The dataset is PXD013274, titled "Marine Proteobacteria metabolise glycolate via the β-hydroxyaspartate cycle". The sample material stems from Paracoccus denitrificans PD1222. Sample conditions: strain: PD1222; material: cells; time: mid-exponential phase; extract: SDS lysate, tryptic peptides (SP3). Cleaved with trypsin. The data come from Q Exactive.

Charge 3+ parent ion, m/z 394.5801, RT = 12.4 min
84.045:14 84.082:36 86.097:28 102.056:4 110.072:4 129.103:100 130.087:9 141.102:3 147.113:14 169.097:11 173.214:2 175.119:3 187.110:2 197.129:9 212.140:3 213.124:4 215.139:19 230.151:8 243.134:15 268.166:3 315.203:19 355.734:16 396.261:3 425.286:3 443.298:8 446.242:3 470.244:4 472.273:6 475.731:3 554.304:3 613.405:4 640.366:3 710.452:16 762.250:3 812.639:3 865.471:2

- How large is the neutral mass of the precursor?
  M = (m/z − 1.00728) × 3 = 1180.718 Da.

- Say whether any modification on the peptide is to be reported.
  No, none.

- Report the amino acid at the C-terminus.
  Lysine, i.e. K.

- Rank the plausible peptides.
  1. TKIEPAVKPAK (0.99)

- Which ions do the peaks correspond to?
  147.113 = y1 | 315.203 = y3 | 443.298 = y4 | 613.405 = y6 | 710.452 = y7 | 355.734 = y7^2 | 230.151 = b2 | 472.273 = b4 | 640.366 = b6 | 129.103 = y1-H2O | 130.087 = y1-NH3 | 425.286 = y4-H2O | 212.140 = b2-H2O | 213.124 = b2-NH3 | 268.166 = int PAV | 396.261 = int PAVK | 84.045 = Imm-E-H2O | 84.082 = Imm-K-NH3 | 86.097 = Imm-L/I | 102.056 = Imm-E

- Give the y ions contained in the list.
  y1, y3, y4, y6 and y7.

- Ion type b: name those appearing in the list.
  b2, b4 and b6.

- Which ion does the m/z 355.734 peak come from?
  m/z: 355.734 | Ion: y7^2 | Description: the last 7 residues (PAVKPAK), charge 2+